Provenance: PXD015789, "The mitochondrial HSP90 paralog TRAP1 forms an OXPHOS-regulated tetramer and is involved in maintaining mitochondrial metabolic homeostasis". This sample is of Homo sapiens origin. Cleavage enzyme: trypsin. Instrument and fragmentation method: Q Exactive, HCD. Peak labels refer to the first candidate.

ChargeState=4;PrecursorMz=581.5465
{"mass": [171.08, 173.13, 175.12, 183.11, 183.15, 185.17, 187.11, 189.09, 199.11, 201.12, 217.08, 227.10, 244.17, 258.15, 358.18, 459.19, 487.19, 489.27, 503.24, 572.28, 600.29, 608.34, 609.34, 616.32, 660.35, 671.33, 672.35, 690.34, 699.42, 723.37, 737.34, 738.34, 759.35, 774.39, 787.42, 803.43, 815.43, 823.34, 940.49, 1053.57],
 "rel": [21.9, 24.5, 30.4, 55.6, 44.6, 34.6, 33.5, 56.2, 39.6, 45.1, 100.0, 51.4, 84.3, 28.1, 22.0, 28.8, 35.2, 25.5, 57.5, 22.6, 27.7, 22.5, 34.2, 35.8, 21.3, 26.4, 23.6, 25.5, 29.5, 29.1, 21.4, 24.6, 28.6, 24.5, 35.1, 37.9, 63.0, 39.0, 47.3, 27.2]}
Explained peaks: 690.34: y6; 803.43: y7 +L; 940.49: y8 +H; 1053.57: y9 +I; 600.29: b6; 671.33: b7 +A; 258.15: y2-H2O; 185.17: a2
Candidate: LVSDGQALPEMEIHLQTNAEK
Posterior probability: 90%
Other candidates: none in contention
Modified residues: none; Calculated mass: 2322.1526 Da; Error: +1.9 ppm; Explained intensity: 17%; Species: Homo sapiens; Stretches of unproven order: L1-Q6, L8-E12, Q16-K21